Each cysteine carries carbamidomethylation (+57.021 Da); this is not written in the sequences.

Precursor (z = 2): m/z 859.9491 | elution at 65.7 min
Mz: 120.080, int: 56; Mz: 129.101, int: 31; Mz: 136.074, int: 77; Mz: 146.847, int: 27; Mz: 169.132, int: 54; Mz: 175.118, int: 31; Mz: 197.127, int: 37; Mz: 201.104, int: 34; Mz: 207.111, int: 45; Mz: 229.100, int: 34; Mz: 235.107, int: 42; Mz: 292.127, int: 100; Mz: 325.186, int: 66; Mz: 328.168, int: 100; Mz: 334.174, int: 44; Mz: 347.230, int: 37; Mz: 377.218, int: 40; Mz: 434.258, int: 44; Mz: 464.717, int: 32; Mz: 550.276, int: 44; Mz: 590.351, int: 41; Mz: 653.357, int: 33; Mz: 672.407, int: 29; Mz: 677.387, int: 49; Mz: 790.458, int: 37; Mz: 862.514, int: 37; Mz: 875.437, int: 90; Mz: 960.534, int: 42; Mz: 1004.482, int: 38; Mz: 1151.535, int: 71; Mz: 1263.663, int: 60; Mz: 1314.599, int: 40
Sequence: MPVQDTSVALSGVSSLK [0.99]
Molecular formula: C73H127N19O26S
Precursor mass error: -4.9 ppm
Intensity explained: 35%
Cleavages seen: 8 of 16
From protein: Fibronectin type-III domain-containing protein (NITMOv2_3374, A0A0K2GFN6)
Protein's organism: Nitrospira moscoviensis
Measured neutral mass: 1717.884 Da
Stretches of unproven order: M1-P2, D5-A9, G12-V13, S15-K17
Fragment ions: y1-H2O = 129.101, a2 = 201.104, b2 = 229.100, PVQ internal = 325.186, b3 = 328.168, y3 = 347.230, y4 = 434.258, y6 = 590.351, y7 = 677.387, y8 = 790.458, y13 = 1263.663

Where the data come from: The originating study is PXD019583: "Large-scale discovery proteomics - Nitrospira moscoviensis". The sample was prepared from Nitrospira moscoviensis. Experimental condition: run type: fraction series; strain: M-1; genome: NZ_CP011801.1; material: cells; medium: NOB mineral salts medium with nitrite; setting: membrane bioreactor, steady state; extract: soluble protein fraction, high pH reversed-phase fractionated; fraction: high pH fraction 5. The protease here was trypsin. These spectra were measured on Q Exactive.